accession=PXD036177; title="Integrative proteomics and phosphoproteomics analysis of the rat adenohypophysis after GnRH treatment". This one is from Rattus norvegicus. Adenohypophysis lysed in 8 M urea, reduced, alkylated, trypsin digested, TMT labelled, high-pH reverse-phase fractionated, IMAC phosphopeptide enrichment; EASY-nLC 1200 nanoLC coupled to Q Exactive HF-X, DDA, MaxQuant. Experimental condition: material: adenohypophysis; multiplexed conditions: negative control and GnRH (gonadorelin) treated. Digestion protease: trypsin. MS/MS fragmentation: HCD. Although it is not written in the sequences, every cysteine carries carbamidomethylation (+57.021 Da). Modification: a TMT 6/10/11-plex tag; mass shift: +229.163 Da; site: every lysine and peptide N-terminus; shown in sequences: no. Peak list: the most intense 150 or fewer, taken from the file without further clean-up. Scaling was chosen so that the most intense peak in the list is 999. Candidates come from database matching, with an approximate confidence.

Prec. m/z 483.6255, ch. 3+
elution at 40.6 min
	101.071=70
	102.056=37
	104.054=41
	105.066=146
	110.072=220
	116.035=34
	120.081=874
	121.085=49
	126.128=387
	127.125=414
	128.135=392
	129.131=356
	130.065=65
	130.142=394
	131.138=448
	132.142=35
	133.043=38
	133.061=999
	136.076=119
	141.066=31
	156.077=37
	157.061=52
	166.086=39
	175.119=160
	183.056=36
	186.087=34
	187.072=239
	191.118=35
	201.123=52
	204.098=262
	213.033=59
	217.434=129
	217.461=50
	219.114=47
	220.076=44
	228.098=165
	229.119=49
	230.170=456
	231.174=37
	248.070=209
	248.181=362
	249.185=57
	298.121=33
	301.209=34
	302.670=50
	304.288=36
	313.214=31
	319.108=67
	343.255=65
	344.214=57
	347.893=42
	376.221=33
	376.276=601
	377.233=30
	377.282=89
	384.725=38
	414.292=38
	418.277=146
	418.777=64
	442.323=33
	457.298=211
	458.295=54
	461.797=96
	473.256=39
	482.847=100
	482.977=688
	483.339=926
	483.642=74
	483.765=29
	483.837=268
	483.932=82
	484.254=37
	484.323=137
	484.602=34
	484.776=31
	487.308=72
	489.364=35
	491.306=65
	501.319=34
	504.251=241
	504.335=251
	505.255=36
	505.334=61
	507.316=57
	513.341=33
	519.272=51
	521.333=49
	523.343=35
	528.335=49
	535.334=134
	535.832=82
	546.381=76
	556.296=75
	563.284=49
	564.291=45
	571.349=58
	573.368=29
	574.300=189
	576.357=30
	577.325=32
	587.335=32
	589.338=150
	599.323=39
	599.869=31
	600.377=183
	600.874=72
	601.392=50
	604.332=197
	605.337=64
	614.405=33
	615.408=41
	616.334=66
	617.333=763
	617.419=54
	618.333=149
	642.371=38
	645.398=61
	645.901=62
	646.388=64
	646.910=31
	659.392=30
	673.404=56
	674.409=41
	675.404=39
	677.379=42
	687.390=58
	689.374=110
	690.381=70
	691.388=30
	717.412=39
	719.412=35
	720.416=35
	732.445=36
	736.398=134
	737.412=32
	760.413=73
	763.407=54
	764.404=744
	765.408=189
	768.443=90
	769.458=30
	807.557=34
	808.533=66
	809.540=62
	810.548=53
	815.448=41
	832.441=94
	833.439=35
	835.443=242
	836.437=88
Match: NLM[Oxidation]IDIQK (0.90)
Mods: oxidation on M3; Calculated mass: 1447.8474 Da; Precursor mass error: +5.0 ppm; Bonds covered: 7 of 7; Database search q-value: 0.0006; Protein match: Cell adhesion molecule 1 (Cadm1, Q6AYP5); Protein positions: 149-156; Organism: Rattus norvegicus; Order not shown by the fragments: none
Peak annotations: imm Q 101.07; imm M 104.05; tag reporter 126.13; tag reporter 127.13; tag reporter 128.14; tag reporter 129.13; tag reporter 130.14; tag reporter 131.14; tag reporter isotope 132.14; cleaved tag 230.17; cleaved tag isotope 231.17; b1 344.21; y1 376.28; y1 isotope 377.28; b2 457.30; y2-NH3 487.31; y2 504.34; y2 isotope 505.33; b3 604.33; b3 isotope 605.34; y3 617.42; b4 717.41; y4 732.45; b5-CH4SO 768.44; b5 832.44; b5 isotope 833.44